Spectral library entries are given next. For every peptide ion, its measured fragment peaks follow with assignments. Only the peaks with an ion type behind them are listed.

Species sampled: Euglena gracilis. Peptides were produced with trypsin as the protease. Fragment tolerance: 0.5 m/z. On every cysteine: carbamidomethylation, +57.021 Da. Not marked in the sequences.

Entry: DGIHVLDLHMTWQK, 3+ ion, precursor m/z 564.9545
1. (258.1 0.45) (a3+)
2. (423.2 0.94) (b4+)
3. (472.2 0.90) (y7++)
4. (529.7 0.81) (y8++)
5. (635.8 0.86) (y10++)
6. (693.3 0.49) (y5+)
7. (704.4 0.69) (y11++)
8. (750.4 1.00) (b7+)
9. (760.9 0.42) (y12++)
10. (789.4 0.46) (y13++)
11. (830.4 0.43) (y6+)
Estimated confidence: firm